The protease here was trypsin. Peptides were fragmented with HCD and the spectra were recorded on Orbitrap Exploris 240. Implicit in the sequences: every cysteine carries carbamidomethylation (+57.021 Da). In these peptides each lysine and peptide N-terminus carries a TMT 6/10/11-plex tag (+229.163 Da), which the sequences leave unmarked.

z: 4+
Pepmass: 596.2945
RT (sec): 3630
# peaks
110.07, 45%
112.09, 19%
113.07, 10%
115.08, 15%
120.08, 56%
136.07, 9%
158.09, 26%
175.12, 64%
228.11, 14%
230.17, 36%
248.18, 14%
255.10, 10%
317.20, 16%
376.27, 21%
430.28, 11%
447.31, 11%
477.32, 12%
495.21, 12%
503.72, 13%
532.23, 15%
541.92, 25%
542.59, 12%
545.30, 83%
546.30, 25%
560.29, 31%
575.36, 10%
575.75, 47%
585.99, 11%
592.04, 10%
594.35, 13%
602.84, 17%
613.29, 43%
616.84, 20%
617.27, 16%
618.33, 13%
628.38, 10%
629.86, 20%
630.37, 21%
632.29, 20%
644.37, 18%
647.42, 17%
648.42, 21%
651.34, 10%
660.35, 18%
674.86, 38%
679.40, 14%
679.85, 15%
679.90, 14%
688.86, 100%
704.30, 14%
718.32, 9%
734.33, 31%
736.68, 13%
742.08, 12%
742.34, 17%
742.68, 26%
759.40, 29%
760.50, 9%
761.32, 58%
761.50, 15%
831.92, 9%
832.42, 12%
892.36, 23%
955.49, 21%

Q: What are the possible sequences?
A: SIDVDRGFLSGPMGSGMRDR, probability 0.99

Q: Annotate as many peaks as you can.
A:
112.09  immonium R-NH3
120.08  immonium F
158.09  y1-NH3
175.12  y1
230.17  tag ion
317.20  b1
430.28  b2
495.21  y9-NH3++
503.72  y9++
532.23  y10++
541.92  y15+++
545.30  b3
560.29  b8++
575.75  y11++
592.04  parent-NH3++++
613.29  y17+++
616.84  b9++
617.27  y5-NH3
632.29  y12++
644.37  b4
651.34  b10-H2O++
660.35  b10++
679.85  b11-H2O++
688.86  b11++
704.30  y6-NH3
734.33  y14++
736.68  b19+++
759.40  b5
761.32  y7-NH3
892.36  y8-NH3
955.49  b7-NH3